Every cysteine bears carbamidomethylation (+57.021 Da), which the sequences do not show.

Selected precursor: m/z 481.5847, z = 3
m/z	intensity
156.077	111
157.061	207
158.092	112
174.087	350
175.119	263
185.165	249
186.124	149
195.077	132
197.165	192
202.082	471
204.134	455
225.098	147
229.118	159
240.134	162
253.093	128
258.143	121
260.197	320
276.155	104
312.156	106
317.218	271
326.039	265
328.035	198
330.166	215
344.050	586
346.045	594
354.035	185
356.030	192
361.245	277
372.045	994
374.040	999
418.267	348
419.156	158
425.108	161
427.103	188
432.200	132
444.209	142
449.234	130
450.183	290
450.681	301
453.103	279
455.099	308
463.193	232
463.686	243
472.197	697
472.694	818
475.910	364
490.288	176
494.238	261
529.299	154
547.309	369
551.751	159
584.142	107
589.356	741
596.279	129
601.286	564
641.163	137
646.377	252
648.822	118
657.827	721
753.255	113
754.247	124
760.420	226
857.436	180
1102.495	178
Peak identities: y2 276.155, y7++ 494.238, y8 1102.495, y8++ 551.751, y9++ 601.286, y10++ 657.827, b10++ 648.822, y2-H2O 258.143, parent-NH3+++ 475.910
Call: KLVDCH(+15.99)RELEK
Certainty: very weak
Measured neutral mass: 1441.732 Da

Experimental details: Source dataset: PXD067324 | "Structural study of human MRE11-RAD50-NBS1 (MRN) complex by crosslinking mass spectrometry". Organism of origin: Homo sapiens. Sample details: material: purified recombinant MRN complex with ATM and DNA; strain: Expi293F (expression host); treatment: BS3 crosslinking with 80 bp dsDNA, ATP and ATM; extract: in-gel trypsin digest. enzyme=trypsin. Mass spectrometer: Orbitrap Exploris 480. Fragment m/z values are singly charged equivalents where a charge could be assigned, and as recorded otherwise.